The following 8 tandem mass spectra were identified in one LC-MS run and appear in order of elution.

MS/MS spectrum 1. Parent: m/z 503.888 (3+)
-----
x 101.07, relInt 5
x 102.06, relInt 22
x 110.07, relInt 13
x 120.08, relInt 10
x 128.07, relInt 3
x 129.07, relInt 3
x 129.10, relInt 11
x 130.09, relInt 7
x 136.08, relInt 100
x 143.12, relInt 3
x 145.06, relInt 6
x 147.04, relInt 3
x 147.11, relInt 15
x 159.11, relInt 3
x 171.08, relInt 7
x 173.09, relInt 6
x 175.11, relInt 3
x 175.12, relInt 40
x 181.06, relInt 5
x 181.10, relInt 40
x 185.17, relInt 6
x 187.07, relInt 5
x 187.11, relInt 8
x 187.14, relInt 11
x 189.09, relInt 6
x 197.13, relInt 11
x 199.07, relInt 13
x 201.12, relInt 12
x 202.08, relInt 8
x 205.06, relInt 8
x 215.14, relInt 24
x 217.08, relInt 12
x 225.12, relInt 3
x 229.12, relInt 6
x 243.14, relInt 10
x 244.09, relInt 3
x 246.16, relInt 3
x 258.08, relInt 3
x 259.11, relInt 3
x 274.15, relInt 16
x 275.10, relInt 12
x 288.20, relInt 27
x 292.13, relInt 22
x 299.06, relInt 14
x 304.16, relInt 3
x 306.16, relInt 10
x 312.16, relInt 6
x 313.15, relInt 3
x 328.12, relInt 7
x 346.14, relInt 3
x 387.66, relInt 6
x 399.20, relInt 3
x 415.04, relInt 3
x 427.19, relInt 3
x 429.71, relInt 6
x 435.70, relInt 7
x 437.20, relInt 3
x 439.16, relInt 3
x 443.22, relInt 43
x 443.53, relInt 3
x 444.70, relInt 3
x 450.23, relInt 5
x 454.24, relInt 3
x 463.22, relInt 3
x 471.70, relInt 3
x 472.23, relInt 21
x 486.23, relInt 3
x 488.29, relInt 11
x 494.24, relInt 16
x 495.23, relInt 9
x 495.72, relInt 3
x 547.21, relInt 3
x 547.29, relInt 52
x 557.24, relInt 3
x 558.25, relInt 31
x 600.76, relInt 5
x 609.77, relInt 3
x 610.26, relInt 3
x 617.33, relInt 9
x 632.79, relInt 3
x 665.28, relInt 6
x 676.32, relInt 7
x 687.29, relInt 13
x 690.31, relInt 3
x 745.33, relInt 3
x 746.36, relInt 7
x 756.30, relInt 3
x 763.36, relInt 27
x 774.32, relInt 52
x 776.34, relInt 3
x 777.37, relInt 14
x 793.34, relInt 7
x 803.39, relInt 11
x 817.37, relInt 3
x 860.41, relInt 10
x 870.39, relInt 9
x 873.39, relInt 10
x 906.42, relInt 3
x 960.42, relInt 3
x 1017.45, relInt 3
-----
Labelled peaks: {"y1+ +R": 175.12, "y2+ +M": 306.16, "y3+ +H": 443.22, "y4+ +N[+0.9840]": 558.25, "y5+ +E": 687.29, "y6+ +S": 774.32, "y6++": 387.66, "y7+ +V": 873.39, "y7++": 437.20, "y8+ +S": 960.42, "y9+ +G": 1017.45, "y12++ +SGG": 609.77, "b2+ +YQ": 292.13, "y11-H2O++": 557.24, "y12-H2O++": 600.76, "y13-NH3++": 665.28, "b2-NH3+": 275.10, "internal-SGG": 202.08, "internal-SGGG": 259.11, "imm. Q": 101.07, "imm. E": 102.06, "imm. H": 110.07, "imm. Y": 136.08, "y12++ isotope": 610.26}
Top hit: YQSGGGSVSEN[+0.9840]HMR
Confidence: almost certain, 99%
Theoretical neutral mass: 1508.6314 Da
Bonds covered: 10 of 13
Protein's organism: Homo sapiens

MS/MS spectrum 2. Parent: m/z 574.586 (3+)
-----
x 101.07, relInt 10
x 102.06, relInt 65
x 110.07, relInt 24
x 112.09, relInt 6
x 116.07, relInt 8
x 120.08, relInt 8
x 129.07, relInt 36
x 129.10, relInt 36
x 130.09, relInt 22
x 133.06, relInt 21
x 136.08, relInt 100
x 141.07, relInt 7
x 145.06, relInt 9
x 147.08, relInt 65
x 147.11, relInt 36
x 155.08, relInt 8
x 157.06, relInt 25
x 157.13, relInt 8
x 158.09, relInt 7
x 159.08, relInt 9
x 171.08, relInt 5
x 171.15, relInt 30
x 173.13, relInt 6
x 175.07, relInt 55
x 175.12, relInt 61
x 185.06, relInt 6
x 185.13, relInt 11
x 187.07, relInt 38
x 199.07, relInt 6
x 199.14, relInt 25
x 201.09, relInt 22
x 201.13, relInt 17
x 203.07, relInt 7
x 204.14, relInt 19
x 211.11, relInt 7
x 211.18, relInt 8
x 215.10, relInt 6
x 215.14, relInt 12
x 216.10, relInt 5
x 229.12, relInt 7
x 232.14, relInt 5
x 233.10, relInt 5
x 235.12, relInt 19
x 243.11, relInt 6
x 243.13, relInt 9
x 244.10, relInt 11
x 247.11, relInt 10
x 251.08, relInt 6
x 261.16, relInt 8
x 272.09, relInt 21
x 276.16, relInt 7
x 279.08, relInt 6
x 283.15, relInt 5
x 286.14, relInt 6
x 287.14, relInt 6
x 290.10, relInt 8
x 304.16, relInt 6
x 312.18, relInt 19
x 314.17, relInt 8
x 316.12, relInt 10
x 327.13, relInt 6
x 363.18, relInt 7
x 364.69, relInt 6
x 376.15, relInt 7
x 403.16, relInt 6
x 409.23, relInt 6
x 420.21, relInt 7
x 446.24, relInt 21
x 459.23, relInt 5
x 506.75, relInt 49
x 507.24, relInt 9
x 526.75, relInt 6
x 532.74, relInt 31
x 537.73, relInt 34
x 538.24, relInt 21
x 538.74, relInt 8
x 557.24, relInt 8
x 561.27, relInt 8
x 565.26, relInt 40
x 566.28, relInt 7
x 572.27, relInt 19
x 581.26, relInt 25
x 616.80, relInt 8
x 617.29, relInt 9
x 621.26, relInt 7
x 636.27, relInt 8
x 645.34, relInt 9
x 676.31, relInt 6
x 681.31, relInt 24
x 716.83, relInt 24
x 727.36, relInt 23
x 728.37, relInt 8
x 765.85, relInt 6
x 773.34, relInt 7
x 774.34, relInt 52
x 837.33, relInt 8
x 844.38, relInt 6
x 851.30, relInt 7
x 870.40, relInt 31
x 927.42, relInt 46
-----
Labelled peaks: {"y1+ +K": 147.11, "y2+ +G": 204.14, "y3+ +G": 261.16, "y6+ +GGA": 446.24, "y7+ +D": 561.27, "y9+ +PD": 773.34, "y10+ +P": 870.40, "y11+ +G": 927.42, "y12++ +H": 532.74, "y13++ +P": 581.26, "y15++ +EA": 681.31, "y16++ +A": 716.83, "y17++ +D": 774.34, "b2+ +SS": 175.07, "b3+ +D": 290.10, "y1-H2O+": 129.10, "y1-NH3+": 130.09, "y13-H2O++": 572.27, "b2-H2O+": 157.06, "b3-H2O+": 272.09, "a2+": 147.08, "internal-GGAG": 243.11, "internal-DAE": 316.12, "imm. E": 102.06, "imm. H": 110.07}
Top hit: SSDAEAPHGPPDDGGAGGK
Confidence: almost certain, 99%
Theoretical neutral mass: 1720.7289 Da
Bonds covered: 13 of 18
Protein's organism: Homo sapiens

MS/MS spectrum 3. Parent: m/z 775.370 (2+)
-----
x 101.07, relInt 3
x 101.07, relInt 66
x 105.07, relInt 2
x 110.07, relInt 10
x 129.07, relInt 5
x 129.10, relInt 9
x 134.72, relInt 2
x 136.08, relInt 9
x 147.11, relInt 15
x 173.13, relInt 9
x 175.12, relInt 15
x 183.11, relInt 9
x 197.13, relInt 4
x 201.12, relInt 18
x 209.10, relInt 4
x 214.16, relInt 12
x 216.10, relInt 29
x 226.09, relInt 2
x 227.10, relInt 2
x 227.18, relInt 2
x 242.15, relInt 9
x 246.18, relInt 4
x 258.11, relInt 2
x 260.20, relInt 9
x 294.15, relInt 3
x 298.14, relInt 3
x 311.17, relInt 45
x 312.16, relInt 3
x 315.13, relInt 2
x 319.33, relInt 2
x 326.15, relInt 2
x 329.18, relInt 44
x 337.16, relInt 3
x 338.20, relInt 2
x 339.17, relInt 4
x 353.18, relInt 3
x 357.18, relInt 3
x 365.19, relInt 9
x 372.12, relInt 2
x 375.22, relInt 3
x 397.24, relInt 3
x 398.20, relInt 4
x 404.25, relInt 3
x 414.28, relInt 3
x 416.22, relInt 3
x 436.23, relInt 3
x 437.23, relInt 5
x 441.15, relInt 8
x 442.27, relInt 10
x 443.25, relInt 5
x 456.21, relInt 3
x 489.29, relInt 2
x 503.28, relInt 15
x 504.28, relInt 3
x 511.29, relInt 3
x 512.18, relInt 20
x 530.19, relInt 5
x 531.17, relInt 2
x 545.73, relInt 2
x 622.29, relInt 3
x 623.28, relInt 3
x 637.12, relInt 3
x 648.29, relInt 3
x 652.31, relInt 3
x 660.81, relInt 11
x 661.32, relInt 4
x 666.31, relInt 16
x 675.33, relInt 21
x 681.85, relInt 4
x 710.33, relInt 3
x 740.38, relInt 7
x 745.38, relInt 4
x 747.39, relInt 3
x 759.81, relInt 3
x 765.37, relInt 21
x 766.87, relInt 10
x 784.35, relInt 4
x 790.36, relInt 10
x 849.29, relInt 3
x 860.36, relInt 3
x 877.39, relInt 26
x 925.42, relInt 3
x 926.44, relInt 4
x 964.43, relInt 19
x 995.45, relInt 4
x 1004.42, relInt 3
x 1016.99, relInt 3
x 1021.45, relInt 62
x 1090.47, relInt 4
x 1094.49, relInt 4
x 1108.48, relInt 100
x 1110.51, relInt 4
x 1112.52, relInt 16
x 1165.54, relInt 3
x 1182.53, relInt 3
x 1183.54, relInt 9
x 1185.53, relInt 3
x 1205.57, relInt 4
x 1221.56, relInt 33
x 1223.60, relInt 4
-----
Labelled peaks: {"y1+ +K": 147.11, "y2+ +L": 260.20, "y4+ +NE": 503.28, "y6+ +GD": 675.33, "y7+ +D": 790.36, "y8+ +S": 877.39, "y9+ +S": 964.43, "y10+ +G": 1021.45, "y11+ +S": 1108.48, "y12+ +L": 1221.56, "b2+ +LS": 201.12, "b3+ +Q": 329.18, "b4+ +L": 442.27, "y1-H2O+": 129.10, "y8-NH3+": 860.36, "y10-NH3+": 1004.42, "y11-H2O+": 1090.47, "y11-H2O++": 545.73, "y13-H2O++": 666.31, "b2-H2O+": 183.11, "b3-H2O+": 311.17, "b3-NH3+": 312.16, "b5-H2O+": 511.29, "a2+": 173.13, "a4+": 414.28, "precursor-NH3++": 766.87, "internal-QL-CO": 214.16, "internal-SQ": 216.10, "internal-QL": 242.15, "internal-NEL-H2O": 339.17, "internal-NEL": 357.18, "internal-SQLS": 416.22, "imm. Q": 101.07}
Top hit: LSQLSGSSDGDNELK
Confidence: highly likely, 90%
Theoretical neutral mass: 1548.7267 Da
Bonds covered: 11 of 14
Protein's organism: Homo sapiens

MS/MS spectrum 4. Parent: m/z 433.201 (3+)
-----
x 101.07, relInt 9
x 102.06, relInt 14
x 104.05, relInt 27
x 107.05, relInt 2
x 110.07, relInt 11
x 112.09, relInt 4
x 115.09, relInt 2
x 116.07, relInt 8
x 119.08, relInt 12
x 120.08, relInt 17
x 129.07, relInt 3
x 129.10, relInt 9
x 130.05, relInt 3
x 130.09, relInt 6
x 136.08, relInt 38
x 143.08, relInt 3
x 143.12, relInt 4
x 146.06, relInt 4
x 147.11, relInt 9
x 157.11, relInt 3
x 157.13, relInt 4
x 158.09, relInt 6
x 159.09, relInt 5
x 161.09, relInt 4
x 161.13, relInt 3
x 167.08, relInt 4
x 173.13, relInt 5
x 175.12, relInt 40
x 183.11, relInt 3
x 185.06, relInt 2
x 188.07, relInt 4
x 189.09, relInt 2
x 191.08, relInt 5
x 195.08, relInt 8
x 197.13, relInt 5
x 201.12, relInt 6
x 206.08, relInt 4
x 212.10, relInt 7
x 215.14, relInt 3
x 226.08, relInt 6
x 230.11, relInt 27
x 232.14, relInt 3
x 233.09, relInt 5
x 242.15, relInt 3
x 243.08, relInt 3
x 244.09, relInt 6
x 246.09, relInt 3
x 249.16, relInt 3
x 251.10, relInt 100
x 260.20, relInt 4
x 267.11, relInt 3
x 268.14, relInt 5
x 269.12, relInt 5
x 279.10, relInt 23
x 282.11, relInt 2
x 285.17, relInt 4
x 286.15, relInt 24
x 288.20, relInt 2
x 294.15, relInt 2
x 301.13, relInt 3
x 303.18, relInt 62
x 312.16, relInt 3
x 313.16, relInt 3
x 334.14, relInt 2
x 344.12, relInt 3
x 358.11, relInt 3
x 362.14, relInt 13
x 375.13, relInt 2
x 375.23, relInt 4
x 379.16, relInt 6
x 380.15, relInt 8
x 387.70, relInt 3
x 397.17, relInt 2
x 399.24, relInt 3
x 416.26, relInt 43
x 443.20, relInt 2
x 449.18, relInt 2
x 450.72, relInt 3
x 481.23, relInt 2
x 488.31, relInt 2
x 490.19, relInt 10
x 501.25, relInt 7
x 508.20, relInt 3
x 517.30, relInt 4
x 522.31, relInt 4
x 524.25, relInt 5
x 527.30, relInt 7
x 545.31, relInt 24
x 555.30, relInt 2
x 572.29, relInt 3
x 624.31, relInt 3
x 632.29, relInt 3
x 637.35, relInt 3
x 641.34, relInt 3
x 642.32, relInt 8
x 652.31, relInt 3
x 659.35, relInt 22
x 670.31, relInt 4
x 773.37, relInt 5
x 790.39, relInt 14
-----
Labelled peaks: {"y1+ +R": 175.12, "y2+ +Q": 303.18, "y3+ +L": 416.26, "y4+ +E": 545.31, "y5+ +N": 659.35, "y6+ +M": 790.39, "b2+ +DY": 279.10, "b3+ +T": 380.15, "b4+ +Q": 508.20, "y1-H2O+": 157.11, "y1-NH3+": 158.09, "y2-H2O+": 285.17, "y2-NH3+": 286.15, "y3-NH3+": 399.24, "y4-H2O+": 527.30, "y5-H2O+": 641.34, "y5-NH3+": 642.32, "y6-NH3+": 773.37, "y7-H2O++": 450.72, "y8-H2O++": 501.25, "b3-H2O+": 362.14, "b4-H2O+": 490.19, "a2+": 251.10, "internal-TQ-H2O": 212.10, "internal-NE-H2O": 226.08, "internal-TQ": 230.11, "internal-LQ": 242.15, "internal-NE": 244.09, "internal-MN": 246.09, "imm. Q": 101.07, "imm. E": 102.06, "imm. M": 104.05, "imm. R-NH3": 112.09, "imm. Y": 136.08}
Top hit: DYTQMNELQR
Confidence: almost certain, 99%
Theoretical neutral mass: 1296.5769 Da
Bonds covered: 8 of 9
Protein's organism: Homo sapiens

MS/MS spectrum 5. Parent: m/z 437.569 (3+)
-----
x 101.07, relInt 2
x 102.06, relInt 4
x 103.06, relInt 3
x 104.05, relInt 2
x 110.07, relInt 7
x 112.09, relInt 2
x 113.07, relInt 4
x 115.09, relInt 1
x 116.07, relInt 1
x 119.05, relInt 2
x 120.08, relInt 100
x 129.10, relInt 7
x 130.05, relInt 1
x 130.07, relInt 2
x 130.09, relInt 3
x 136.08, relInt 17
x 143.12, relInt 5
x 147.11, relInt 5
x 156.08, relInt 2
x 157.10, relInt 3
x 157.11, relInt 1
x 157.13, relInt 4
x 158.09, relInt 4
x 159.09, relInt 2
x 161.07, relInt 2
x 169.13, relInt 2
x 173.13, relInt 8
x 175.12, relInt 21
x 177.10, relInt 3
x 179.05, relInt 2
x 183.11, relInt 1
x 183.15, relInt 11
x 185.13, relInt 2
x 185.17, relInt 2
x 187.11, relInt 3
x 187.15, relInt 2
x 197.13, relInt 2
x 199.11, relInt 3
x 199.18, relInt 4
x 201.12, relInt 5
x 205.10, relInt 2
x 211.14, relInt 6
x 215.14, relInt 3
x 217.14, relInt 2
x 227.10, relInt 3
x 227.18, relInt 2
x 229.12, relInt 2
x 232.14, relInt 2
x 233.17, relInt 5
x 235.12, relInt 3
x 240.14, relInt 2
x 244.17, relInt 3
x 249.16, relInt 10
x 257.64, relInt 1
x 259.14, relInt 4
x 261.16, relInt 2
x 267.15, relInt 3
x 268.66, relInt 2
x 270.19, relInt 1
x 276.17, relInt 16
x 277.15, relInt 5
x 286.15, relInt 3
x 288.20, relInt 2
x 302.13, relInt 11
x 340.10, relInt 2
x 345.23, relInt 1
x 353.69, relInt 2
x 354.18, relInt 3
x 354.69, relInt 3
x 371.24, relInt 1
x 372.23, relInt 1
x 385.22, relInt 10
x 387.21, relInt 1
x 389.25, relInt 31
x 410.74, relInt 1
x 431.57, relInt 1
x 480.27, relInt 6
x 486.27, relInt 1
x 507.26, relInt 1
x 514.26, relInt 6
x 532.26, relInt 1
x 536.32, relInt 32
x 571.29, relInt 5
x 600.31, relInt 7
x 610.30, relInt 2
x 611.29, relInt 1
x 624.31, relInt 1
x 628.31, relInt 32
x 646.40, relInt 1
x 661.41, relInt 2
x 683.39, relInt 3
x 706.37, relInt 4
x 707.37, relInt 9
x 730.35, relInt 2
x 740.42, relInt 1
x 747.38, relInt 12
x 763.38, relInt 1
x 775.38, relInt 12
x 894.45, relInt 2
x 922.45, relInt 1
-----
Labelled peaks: {"y1+ +R": 175.12, "y2+ +T": 276.17, "y3+ +L": 389.25, "y4+ +F": 536.32, "y4++": 268.66, "y5+ +F": 683.39, "y6+ +G": 740.42, "b2+ +RL": 270.19, "b3+ +D": 385.22, "b4+ +E": 514.26, "b4++": 257.64, "b5+ +G": 571.29, "b5++": 286.15, "b6+ +G": 628.31, "b7+ +F": 775.38, "b8+ +F": 922.45, "y1-H2O+": 157.11, "y1-NH3+": 158.09, "y2-NH3+": 259.14, "y3-H2O+": 371.24, "y3-NH3+": 372.23, "b6-H2O+": 610.30, "a4+": 486.27, "a6+": 600.31, "a7+": 747.38, "a8+": 894.45, "precursor-H2O+++": 431.57, "internal-GF-CO": 177.10, "internal-LT-CO": 187.15, "internal-LT-H2O": 197.13, "internal-LD-CO": 201.12, "internal-GF": 205.10, "internal-LT": 215.14, "internal-LD": 229.12, "internal-FL-CO": 233.17, "internal-FL": 261.16, "imm. E": 102.06, "imm. R-NH3": 112.09, "imm. F": 120.08}
Top hit: RLDEGGFFLTR
Confidence: almost certain, 99%
Theoretical neutral mass: 1309.6779 Da
Bonds covered: 9 of 10
Protein's organism: Homo sapiens

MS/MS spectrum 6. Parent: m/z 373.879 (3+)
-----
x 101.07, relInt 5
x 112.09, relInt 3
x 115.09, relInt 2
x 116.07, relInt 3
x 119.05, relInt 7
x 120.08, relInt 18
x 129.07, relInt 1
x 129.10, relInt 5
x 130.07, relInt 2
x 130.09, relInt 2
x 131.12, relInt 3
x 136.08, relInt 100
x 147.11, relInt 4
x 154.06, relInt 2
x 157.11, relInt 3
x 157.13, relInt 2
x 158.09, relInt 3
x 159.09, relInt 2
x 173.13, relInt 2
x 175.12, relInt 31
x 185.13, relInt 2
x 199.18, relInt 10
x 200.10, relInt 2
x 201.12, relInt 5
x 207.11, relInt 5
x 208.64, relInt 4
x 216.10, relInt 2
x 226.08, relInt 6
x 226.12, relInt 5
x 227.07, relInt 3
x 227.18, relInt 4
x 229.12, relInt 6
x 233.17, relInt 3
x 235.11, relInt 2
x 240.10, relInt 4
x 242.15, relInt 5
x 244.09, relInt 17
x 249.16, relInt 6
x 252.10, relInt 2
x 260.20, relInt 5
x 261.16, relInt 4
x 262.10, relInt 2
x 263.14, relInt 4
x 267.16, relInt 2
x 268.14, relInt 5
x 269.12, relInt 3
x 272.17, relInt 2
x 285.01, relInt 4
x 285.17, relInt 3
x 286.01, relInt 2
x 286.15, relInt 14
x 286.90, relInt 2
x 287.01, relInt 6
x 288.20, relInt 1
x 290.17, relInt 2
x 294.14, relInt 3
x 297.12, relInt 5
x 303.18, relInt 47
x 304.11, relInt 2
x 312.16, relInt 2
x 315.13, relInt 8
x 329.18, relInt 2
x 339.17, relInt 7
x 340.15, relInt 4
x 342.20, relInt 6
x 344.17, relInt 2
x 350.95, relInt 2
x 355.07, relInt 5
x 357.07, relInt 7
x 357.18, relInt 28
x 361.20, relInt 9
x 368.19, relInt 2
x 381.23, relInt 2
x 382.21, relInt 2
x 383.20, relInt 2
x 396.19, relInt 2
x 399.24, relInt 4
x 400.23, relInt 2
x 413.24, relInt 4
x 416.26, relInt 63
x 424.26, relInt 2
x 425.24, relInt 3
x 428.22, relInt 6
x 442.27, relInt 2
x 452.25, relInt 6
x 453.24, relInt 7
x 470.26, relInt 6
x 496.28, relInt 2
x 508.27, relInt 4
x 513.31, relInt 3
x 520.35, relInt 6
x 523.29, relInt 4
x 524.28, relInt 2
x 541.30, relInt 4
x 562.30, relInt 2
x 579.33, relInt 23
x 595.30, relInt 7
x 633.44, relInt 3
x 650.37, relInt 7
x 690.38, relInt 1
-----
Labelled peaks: {"y1+ +R": 175.12, "y2+ +Q": 303.18, "y3+ +L": 416.26, "y3++": 208.64, "y4+ +Y": 579.33, "y4++": 290.17, "y5+ +A": 650.37, "y8++ +DLL": 496.28, "b2+ +QD": 244.09, "b3+ +L": 357.18, "b4+ +L": 470.26, "b5+ +A": 541.30, "y1-H2O+": 157.11, "y1-NH3+": 158.09, "y2-H2O+": 285.17, "y2-NH3+": 286.15, "y3-NH3+": 399.24, "y4-NH3+": 562.30, "b2-H2O+": 226.08, "b2-NH3+": 227.07, "b3-H2O+": 339.17, "b3-NH3+": 340.15, "b4-H2O+": 452.25, "b4-NH3+": 453.24, "b5-H2O+": 523.29, "b5-NH3+": 524.28, "a1+": 101.07, "a2+": 216.10, "a3+": 329.18, "a4+": 442.27, "a5+": 513.31, "internal-LA-CO": 157.13, "internal-LA": 185.13, "internal-LL-CO": 199.18, "internal-DL-CO": 201.12, "internal-AY-CO": 207.11, "internal-LL": 227.18, "internal-DL": 229.12, "internal-AY": 235.11, "internal-LQ": 242.15, "internal-DLL": 342.20, "internal-DLLA": 413.24, "imm. R-NH3": 112.09, "imm. Y": 136.08}
Top hit: QDLLAYLQR
Confidence: almost certain, 99%
Theoretical neutral mass: 1118.6084 Da
Bonds covered: 8 of 8

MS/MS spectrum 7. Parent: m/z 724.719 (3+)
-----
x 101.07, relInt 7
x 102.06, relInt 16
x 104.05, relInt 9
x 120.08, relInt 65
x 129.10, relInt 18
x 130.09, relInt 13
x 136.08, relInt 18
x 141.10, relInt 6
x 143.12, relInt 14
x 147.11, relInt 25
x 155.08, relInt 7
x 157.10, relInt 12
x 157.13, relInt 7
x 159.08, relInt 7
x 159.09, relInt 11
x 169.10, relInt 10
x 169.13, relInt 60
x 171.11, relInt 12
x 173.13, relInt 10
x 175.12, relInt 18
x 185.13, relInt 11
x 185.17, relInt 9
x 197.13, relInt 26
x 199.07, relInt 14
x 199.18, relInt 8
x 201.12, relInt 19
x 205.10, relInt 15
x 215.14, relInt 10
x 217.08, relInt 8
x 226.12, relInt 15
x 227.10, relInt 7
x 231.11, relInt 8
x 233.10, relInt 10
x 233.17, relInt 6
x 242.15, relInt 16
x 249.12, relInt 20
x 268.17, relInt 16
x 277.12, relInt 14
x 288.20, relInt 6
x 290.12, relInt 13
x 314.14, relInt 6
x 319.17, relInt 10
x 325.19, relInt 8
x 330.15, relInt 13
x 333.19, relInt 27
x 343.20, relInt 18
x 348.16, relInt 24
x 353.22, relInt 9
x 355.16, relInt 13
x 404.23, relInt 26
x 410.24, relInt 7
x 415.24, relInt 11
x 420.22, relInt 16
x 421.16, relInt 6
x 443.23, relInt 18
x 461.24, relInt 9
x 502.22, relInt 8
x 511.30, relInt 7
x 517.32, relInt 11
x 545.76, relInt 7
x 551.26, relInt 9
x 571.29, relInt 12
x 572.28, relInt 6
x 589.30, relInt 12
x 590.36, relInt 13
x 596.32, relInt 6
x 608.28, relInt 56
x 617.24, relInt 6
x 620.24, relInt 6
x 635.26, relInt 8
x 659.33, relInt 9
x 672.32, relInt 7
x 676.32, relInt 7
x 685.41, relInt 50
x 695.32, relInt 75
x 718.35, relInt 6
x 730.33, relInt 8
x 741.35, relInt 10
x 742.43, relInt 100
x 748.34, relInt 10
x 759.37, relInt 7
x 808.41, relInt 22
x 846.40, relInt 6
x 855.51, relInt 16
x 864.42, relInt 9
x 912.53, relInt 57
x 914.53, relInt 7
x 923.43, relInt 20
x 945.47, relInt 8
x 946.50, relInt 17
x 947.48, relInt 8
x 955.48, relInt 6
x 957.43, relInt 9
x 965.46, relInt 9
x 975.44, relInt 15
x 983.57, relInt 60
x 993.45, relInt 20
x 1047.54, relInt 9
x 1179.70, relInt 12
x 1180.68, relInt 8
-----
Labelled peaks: {"y1+ +K": 147.11, "y2+ +W": 333.19, "y3+ +A": 404.23, "y4+ +L": 517.32, "y6+ +PA": 685.41, "y6++": 343.20, "y7+ +G": 742.43, "y8+ +L": 855.51, "y9+ +G": 912.53, "y10+ +A": 983.57, "y12+ +PV": 1179.70, "y12++": 590.36, "b2+ +EF": 277.12, "b3+ +A": 348.16, "b4+ +L": 461.24, "b5+ +Q": 589.30, "b6+ +S": 676.32, "b8+ +TS": 864.42, "b9+ +E": 993.45, "y1-H2O+": 129.10, "y1-NH3+": 130.09, "b3-H2O+": 330.15, "b4-H2O+": 443.23, "b5-H2O+": 571.29, "b7-H2O+": 759.37, "b8-H2O+": 846.40, "b9-H2O+": 975.44, "a1+": 102.06, "a2+": 249.12, "a9+": 965.46, "internal-PA-CO": 141.10, "internal-VA-CO": 143.12, "internal-GP": 155.08, "internal-AL-CO": 157.13, "internal-PA": 169.10, "internal-PV-CO": 169.13, "internal-VA": 171.11, "internal-AL": 185.13, "internal-PV": 197.13, "internal-SE-H2O": 199.07, "internal-SE": 217.08, "internal-GPA": 226.12, "internal-EP": 227.10, "internal-LQ": 242.15, "internal-PVA": 268.17, "internal-SEP": 314.14, "internal-PVAG": 325.19, "internal-PALA": 353.22, "imm. Q": 101.07, "imm. F": 120.08, "imm. W": 159.09}
Top hit: EFALQSTSEPVAGLGPALAWK
Confidence: almost certain, 99%
Theoretical neutral mass: 2171.1263 Da
Bonds covered: 16 of 20
Protein's organism: Homo sapiens
Likely co-fragmented peptide: TMGMVDIFNGDADLSGMTGSR, charge 3, m/z 725.66; its peaks: y1+ 175.12, b2+ 233.10, b3+ 290.12, y3+ 319.17, y4+ 420.22, b4+ 421.16, y5+ 551.26, y6+ 608.28, b6+ 635.26, y7+ 695.32, b7+ 748.34, y8+ 808.41, y9+ 923.43

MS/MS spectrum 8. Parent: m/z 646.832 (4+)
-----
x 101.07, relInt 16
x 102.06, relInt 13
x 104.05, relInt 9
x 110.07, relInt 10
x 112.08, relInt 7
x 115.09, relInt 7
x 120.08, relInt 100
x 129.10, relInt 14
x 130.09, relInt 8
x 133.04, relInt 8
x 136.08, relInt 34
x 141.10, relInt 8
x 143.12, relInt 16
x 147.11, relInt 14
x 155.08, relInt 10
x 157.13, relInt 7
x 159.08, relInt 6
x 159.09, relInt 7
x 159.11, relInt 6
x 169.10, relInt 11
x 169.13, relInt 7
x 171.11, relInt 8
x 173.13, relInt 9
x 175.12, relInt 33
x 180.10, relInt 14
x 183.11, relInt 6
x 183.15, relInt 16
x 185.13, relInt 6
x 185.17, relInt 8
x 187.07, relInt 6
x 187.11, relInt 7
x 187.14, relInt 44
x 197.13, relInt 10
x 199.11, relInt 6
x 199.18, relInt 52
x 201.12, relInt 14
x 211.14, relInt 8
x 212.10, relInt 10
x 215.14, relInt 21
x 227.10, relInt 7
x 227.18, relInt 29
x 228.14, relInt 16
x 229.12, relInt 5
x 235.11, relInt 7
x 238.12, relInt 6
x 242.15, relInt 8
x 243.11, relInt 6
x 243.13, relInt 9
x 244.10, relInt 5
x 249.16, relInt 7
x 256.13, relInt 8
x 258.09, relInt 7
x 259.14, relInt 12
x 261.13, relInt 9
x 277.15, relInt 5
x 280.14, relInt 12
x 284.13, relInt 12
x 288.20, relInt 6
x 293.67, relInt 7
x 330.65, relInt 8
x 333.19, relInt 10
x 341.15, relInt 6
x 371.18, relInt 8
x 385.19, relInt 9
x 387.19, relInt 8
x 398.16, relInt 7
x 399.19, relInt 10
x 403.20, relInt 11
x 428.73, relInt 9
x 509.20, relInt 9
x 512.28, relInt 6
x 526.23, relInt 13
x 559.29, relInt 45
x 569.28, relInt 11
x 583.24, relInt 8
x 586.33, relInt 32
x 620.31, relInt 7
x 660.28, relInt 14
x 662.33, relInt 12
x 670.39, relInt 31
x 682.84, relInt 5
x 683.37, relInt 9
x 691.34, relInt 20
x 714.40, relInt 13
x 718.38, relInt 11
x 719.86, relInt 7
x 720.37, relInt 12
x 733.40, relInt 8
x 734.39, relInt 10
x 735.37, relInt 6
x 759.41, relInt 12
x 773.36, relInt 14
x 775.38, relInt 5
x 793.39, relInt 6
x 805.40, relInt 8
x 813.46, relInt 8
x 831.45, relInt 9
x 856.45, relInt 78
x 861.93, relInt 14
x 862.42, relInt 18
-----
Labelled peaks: {"y1+ +R": 175.12, "y3+ +AS": 333.19, "y5+ +PE": 559.29, "y5++": 280.14, "y7+ +LS": 759.41, "y8+ +P": 856.45, "y8++": 428.73, "y13++": 691.34, "y14++ +G": 719.86, "y15++ +F": 793.39, "b2+ +LL": 227.18, "a2+": 199.18, "internal-GPG": 212.10, "internal-PAS-H2O": 238.12, "internal-PAS": 256.13, "internal-PGE": 284.13, "internal-GPGE": 341.15, "internal-PC[+57.0215]I": 371.18, "internal-PASF": 403.20, "internal-PGENQ": 526.23, "imm. Q": 101.07, "imm. E": 102.06, "imm. F": 120.08, "imm. C(cam)": 133.04}
Top hit: LLPASFPC[+57.0215]IFGPGENQPLSPEASR
Confidence: highly likely, 90%
Theoretical neutral mass: 2583.2792 Da
Bonds covered: 9 of 23
Protein's organism: Homo sapiens

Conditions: In terms of species, the sample is from Homo sapiens. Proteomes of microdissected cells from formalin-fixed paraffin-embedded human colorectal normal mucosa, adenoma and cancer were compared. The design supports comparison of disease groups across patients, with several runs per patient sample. Conditions of this sample: material: colorectal tissue, microdissected cells (FFPE); clinical group: cancer. Protease for the digest: trypsin. Fragmentation was carried out by HCD.